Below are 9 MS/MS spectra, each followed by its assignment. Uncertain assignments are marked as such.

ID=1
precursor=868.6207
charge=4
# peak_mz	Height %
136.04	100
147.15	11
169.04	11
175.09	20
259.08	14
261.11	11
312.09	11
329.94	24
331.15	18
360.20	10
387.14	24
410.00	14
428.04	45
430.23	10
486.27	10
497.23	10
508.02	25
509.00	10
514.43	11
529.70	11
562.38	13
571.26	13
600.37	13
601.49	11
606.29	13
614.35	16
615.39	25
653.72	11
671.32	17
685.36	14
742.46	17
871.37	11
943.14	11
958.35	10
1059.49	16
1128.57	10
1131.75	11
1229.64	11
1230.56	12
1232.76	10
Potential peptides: unknown

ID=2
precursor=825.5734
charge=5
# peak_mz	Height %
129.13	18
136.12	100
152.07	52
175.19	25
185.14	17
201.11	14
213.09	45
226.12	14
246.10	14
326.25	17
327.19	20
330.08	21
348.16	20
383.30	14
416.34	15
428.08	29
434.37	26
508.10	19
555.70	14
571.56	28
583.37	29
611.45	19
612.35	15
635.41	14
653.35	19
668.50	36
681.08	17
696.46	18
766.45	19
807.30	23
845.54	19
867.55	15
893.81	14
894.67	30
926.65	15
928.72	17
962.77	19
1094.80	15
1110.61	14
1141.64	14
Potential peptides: none found

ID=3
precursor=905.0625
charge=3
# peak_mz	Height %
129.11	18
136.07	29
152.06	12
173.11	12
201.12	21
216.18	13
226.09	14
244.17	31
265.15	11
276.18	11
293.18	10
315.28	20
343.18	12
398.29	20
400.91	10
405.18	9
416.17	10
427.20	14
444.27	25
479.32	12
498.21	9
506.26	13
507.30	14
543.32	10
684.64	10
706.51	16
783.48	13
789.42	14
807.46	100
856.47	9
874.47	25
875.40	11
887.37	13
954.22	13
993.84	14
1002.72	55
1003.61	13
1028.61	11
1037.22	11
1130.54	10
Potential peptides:
* AENEVPS(+79.97)PASSHHSSNQPASLTEEK, 35%
* AENEVPSPASSHHS(+79.97)SNQPASLTEEK, 20%
* AENEVPSPASSHHSS(+79.97)NQPASLTEEK, 15%
* AENEVPSPASS(+79.97)HHSSNQPASLTEEK, 10%
The doubt is over which residue is modified.
Protein's organism: Mus musculus
Annotated peaks for the first candidate:
  276.18 y2
  405.18 y3
  506.26 y4
  706.51 y6
  874.47 y8
  1002.72 y9
  954.22 y18^2+
  201.12 b2
  315.28 b3
  444.27 b4
  543.32 b5
  129.11 y1-18
  1028.61 y19-18^2+
  427.20 b4-17
  789.42 b7-18
  887.37 b8-17
  173.11 a2
  807.46 b7 or b16-98^2+
  875.40 y8 M+1
  1003.61 y9 M+1

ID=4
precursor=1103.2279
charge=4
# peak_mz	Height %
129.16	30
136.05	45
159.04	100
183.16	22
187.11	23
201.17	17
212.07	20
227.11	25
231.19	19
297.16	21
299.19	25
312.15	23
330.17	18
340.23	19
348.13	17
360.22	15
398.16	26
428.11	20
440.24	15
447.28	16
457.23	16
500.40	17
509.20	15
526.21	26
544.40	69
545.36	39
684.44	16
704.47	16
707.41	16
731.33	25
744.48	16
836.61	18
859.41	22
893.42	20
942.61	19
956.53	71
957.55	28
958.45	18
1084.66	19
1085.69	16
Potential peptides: unidentified

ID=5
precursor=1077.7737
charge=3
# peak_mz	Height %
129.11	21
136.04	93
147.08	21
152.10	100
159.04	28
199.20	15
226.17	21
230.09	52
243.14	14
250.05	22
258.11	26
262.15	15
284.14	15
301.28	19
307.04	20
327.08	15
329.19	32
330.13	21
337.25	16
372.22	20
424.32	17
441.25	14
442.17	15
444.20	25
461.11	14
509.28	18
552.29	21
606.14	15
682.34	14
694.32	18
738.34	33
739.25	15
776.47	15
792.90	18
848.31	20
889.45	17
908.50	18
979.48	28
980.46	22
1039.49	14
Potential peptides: no confident match

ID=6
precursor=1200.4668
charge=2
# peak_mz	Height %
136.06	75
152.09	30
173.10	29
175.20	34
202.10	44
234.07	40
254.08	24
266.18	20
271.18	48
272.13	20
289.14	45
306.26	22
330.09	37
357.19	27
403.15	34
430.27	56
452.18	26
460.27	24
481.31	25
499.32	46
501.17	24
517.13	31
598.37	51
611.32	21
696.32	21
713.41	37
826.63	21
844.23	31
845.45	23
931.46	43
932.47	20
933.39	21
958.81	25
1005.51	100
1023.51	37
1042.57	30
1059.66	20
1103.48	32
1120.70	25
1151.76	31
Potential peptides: not identified

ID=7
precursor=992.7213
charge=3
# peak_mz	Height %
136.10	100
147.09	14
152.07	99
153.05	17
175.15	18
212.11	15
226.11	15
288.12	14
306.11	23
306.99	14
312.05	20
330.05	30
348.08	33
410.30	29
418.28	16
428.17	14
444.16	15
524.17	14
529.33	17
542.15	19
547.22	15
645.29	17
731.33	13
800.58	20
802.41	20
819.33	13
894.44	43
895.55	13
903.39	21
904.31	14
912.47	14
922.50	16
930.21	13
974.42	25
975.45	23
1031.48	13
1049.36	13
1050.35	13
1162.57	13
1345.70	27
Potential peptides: none found

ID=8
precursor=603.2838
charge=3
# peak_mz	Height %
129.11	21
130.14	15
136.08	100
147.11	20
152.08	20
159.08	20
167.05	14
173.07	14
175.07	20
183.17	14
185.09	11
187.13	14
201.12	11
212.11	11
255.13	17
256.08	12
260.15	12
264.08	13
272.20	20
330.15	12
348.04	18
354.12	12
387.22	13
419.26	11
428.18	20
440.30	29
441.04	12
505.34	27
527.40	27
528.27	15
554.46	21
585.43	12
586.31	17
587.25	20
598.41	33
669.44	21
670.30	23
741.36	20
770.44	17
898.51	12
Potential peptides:
* SVS(+79.97)PPGYAAQTAASPAPR, 95%
Explained intensity: 53% | Bonds covered: 10 of 17 | Protein's organism: Mus musculus
Annotated peaks:
  175.07 y1
  272.20 y2
  440.30 y4
  527.40 y5
  598.41 y6
  669.44 y7
  770.44 y8
  898.51 y9
  187.13 b2
  354.12 b3
  255.13 y2-17
  587.25 b6-18
  670.30 b7-98
  741.36 b8-98
  159.08 a2
  136.08 immonium Y

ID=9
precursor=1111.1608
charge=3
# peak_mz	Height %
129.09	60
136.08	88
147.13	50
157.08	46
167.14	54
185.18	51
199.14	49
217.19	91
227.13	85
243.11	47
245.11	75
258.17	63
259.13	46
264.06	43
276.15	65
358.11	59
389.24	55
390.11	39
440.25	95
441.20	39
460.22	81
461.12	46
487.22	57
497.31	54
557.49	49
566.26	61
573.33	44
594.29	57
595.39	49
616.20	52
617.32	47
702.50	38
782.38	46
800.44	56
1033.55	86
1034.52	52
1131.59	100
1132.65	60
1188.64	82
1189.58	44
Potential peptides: no reliable match

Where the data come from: This one is from Mus musculus. These spectra were measured on Orbitrap Fusion Lumos. Fragments were measured at unit resolution, so match them within 0.5 m/z.